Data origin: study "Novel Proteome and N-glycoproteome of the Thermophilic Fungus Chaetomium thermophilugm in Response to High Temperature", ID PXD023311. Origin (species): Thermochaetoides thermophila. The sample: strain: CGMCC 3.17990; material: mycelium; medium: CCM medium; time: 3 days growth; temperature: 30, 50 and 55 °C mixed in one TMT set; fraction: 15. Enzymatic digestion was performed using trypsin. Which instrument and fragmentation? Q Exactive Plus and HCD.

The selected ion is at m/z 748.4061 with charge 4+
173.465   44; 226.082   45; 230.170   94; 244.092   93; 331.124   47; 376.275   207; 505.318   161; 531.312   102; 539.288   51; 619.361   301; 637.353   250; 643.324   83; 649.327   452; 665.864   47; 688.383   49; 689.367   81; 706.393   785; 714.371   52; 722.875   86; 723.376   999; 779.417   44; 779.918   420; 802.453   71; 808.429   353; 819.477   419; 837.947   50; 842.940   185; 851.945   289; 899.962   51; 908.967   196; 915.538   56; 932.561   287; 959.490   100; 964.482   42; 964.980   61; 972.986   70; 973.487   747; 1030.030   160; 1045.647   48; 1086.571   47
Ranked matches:
  [TMT6plex]-K[TMT6plex]MQTGGPDGDLGSNEILLSNEK[TMT6plex]: 0.99
PTMs: a TMT 6/10/11-plex tag on the N-terminus, a TMT 6/10/11-plex tag on K1 and a TMT 6/10/11-plex tag on K22
Elemental formula: C119[13C]12H219N30[15N]3O43S
Monoisotopic mass: 2989.5999 Da
Explained intensity: 87%
Bonds covered: 15 of 21
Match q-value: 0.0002
From protein: NAD-specific glutamate dehydrogenase (CTHT_0027020, G0S6V6)
Observed mass: 2989.595 Da
Marked peaks:
723.376  b10++
706.393  y4
973.487  b15++
779.918  b11++
819.477  y5
808.429  b12++
619.361  y3
851.945  b13++
932.561  y6
637.353  b8++
376.275  y1
908.967  b14++
842.940  b13-H2O++
505.318  y2
1030.030  b16++
531.312  b6++
230.170  tag ion
244.092  internal NE
689.367  y4-NH3
802.453  y5-NH3
964.980  b15-NH3++
915.538  y6-NH3
714.371  b10-H2O++
899.962  b14-H2O++
688.383  y10++
1045.647  y7
331.124  internal SNE
1086.571  b17++
665.864  b9++
226.082  internal NE-H2O
964.482  b15-H2O++